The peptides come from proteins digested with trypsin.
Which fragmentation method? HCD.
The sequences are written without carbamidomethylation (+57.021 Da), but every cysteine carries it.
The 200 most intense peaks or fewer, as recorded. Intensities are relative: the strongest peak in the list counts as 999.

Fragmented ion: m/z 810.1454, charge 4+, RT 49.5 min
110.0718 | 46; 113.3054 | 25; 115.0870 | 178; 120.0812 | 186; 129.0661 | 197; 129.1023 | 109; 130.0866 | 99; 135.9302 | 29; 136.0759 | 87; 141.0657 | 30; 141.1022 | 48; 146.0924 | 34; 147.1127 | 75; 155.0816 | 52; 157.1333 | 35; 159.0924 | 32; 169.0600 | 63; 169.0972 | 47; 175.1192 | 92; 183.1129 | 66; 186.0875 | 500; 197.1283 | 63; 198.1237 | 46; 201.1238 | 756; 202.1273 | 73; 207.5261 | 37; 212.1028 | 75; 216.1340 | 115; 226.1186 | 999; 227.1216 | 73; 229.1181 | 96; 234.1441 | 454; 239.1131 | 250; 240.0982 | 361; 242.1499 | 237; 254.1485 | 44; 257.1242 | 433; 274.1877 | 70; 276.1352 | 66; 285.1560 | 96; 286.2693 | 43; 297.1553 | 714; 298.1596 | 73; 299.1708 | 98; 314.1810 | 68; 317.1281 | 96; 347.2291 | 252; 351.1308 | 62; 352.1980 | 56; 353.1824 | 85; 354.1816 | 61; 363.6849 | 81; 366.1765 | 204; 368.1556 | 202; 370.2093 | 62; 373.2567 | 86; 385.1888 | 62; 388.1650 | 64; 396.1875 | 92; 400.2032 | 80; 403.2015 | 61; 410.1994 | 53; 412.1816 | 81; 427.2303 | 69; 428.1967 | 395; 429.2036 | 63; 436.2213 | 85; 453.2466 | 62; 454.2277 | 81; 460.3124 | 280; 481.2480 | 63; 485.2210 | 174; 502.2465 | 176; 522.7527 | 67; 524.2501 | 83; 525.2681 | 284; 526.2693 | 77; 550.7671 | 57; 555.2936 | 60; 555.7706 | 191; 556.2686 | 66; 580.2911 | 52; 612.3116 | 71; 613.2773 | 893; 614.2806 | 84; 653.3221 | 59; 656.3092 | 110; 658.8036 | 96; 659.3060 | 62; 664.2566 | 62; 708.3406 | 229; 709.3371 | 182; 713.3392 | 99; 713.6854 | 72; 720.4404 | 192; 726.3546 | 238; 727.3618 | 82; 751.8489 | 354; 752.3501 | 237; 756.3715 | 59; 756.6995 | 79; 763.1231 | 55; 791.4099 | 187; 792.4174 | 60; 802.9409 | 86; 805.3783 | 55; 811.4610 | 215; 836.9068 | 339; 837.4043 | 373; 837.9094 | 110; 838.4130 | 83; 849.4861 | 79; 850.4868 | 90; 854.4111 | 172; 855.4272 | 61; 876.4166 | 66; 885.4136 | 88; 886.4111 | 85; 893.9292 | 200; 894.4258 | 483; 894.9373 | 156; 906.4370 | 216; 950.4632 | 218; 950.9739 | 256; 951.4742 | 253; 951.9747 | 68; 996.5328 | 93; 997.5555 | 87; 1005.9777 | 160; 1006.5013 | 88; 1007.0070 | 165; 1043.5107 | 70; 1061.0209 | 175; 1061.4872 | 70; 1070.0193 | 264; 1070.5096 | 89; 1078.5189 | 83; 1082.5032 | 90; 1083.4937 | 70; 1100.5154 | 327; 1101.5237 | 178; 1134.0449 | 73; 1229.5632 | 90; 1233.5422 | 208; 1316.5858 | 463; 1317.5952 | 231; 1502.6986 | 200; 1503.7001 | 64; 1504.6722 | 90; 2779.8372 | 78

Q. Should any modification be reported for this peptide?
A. None to report.

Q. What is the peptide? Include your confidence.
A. DLPQAMGQLQQQLNGLSVSEGHDSEDILSK
Posterior probability: 0.99

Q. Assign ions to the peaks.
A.
- 110.0718: immonium H
- 129.1023: y1-H2O
- 130.0866: y1-NH3
- 147.1127: y1
- 201.1238: a2
- 202.1273: a2 isotope
- 216.1340: y2-H2O
- 229.1181: b2
- 234.1441: y2
- 285.1560: internal LNG
- 297.1553: internal PQA
- 298.1596: internal PQA isotope
- 299.1708: internal GQL
- 317.1281: internal MGQ
- 347.2291: y3
- 370.2093: internal QLQ
- 388.1650: internal QAMG
- 427.2303: internal GQLQ
- 428.1967: internal PQAM
- 429.2036: internal PQAM isotope
- 436.2213: b4-H2O
- 454.2277: b4
- 460.3124: y4
- 485.2210: internal PQAMG
- 525.2681: b5
- 526.2693: b5 isotope
- 550.7671: y10^2+
- 613.2773: internal PQAMGQ
- 614.2806: internal PQAMGQ isotope
- 656.3092: b6
- 658.8036: y12^2+
- 659.3060: y12^2+ isotope
- 708.3406: y13^2+
- 713.3392: b7
- 751.8489: y14^2+
- 752.3501: y14^2+ isotope
- 791.4099: y7
- 792.4174: y7 isotope
- 836.9068: y16^2+
- 837.4043: y16^2+ isotope
- 837.9094: y16^2+ 2nd isotope
- 838.4130: y16^2+ 3rd isotope
- 885.4136: y17-NH3^2+
- 893.9292: y17^2+
- 906.4370: y8
- 950.4632: y18^2+
- 1005.9777: y19-NH3^2+
- 1043.5107: y9
- 1070.0193: y20-NH3^2+
- 1078.5189: y20^2+
- 1082.5032: y10-H2O
- 1100.5154: y10
- 1101.5237: y10 isotope
- 1134.0449: y21-NH3^2+
- 1229.5632: y11
- 1316.5858: y12
- 1317.5952: y12 isotope
- 1502.6986: y14
- 1503.7001: y14 isotope